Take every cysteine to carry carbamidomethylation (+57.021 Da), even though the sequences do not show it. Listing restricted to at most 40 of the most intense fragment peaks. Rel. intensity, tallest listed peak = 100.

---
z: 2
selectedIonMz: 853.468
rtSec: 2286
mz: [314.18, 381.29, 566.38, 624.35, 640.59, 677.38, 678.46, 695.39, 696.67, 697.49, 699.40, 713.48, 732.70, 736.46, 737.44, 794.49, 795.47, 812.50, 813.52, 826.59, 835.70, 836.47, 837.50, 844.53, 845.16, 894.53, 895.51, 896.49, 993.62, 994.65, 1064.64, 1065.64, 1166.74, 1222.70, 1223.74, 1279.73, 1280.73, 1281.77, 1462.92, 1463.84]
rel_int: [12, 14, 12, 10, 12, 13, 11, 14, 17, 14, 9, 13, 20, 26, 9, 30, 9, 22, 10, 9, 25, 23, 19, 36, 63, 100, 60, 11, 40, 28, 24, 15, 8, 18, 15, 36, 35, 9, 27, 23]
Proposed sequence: ELAIGGTAVGTGLNAHPK (99%)
Modifications: none
Formula: C74H124N22O24
Monoisotopic mass: 1704.9159 Da
Explained intensity: 77%
Bond coverage: 12 of 17
Source protein: Fumarate hydratase class II (fumC, U1FE75)
Residues: 226-243
Observed mass: 1704.921 Da
Order not shown by the fragments: E1-L2, G6-T7, G12-L13, N14-A15, P17-K18
Peak annotations: 314.18 (b3) | 381.29 (y3) | 566.38 (y5) | 624.35 (b7-H2O) | 640.59 (y14++) | 695.39 (b8-H2O) | 713.48 (b8) | 732.70 (y16++) | 736.46 (y7) | 737.44 (y7 13C) | 794.49 (b9-H2O) | 795.47 (b9-H2O 13C) | 812.50 (b9) | 813.52 (b9 13C) | 837.50 (y8) | 844.53 (precursor-H2O++) | 894.53 (y9) | 895.51 (y9 13C) | 993.62 (y10) | 994.65 (y10 13C) | 1064.64 (y11) | 1065.64 (y11 13C) | 1222.70 (y13) | 1223.74 (y13 13C) | 1279.73 (y14) | 1280.73 (y14 13C) | 1462.92 (b16) | 1463.84 (y16)

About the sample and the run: Species of origin: Cutibacterium granulosum DSM 20700. Proteolysis was carried out with trypsin. Recorded with CID fragmentation (instrument: Orbitrap Fusion Lumos). MS2 resolution: low (0.5 m/z tolerance).